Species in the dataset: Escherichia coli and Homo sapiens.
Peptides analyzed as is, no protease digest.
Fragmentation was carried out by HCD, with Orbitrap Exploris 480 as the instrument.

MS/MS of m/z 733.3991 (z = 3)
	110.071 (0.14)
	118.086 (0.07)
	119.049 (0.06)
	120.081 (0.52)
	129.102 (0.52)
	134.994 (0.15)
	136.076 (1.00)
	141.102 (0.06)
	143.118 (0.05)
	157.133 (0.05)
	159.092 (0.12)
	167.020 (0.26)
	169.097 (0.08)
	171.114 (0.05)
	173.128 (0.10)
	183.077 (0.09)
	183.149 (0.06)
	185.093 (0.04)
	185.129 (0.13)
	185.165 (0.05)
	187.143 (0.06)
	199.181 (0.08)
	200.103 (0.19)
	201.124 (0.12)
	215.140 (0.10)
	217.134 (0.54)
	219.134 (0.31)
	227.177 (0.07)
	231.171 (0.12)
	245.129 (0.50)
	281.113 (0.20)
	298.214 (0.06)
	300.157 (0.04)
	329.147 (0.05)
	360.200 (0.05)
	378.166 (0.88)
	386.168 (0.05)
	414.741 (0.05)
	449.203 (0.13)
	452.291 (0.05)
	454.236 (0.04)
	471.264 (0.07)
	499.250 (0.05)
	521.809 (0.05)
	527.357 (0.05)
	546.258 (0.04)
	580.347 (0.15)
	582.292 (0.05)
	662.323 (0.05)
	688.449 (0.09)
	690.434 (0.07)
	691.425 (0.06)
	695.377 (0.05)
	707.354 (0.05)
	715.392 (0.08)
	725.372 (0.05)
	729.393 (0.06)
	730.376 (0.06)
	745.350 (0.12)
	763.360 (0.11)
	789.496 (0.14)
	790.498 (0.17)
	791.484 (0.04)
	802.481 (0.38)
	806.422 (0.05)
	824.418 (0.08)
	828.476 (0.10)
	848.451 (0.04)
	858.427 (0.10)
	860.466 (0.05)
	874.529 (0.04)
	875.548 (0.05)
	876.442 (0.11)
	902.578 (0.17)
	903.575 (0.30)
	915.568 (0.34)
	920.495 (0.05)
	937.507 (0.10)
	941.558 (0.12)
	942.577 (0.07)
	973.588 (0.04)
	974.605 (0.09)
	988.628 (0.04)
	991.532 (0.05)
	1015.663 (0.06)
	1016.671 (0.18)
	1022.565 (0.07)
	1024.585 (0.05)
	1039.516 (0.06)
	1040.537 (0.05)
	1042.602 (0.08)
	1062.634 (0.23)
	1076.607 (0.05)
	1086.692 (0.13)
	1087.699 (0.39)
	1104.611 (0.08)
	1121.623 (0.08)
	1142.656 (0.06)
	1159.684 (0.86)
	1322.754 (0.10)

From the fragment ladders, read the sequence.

Precursor at m/z 733.3991 and 3+, hence neutral mass 2197.175 Da.

Beginning at water plus a proton (19.018), read the y ions from the C-terminus:
y1 118.086: +99.068 = V
y2 219.134: +101.048 = T
y(n) 802.481: +583.347 = a gap (residues unknown)
y(n) 915.568: +113.087 = L/I
y(n) 1062.634: +147.066 = F
y(n) 1159.684: +97.050 = P
y(n) 1322.754: +163.070 = Y
Delta (MH+ - last y): 875.43 = a gap (residues unknown)

b ladder, read from the N-terminal end, beginning with a proton (1.007):
b2 200.103: +199.096 = a gap that may be A + Q (this step gives no order)
b3 329.147: +129.044 = E
b4 386.168: +57.021 = G
b5 499.250: +113.082 = L/I
b6 662.323: +163.073 = Y
b7 763.360: +101.037 = T
b8 876.442: +113.082 = L/I
b9 1039.516: +163.074 = Y

Sequence with mass gaps: <gap 199.096>EGLYTLYPFL<gap 583.347>TV. L stands for leucine or isoleucine, which have the same mass.

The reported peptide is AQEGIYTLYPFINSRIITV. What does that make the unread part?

199.096 = AQ (calculated 199.096)
583.347 = NSRII (calculated 583.344)
Total: 2197.178 Da calculated, 2197.175 Da from the precursor.

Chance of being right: 0.99
Fragment ions:
y1	118.086
imm F	120.081
imm Y	136.076
b2-NH3	183.077
b2	200.103
y2-H2O	201.124
y2	219.134
internal EGI	300.157
b3	329.147
b4	386.168
b5	499.250
y10++	580.347
b6	662.323
internal PFINSR	715.392
b7-H2O	745.350
b7	763.360
y7	802.481
a8	848.451
b8-H2O	858.427
b8	876.442
y8	915.568
y17-NH3++	991.532
b9	1039.516
y9	1062.634
y10-NH3	1142.656
y10	1159.684
y11	1322.754
Further peaks fit a co-eluting peptide: KSVVLYVILAPFD, charge 2, m/z 732.43; its peaks: y2 281.113, y3 378.166, y4 449.203, b5 527.357, b8 902.578, y8 937.507, b9 1015.663, b10 1086.692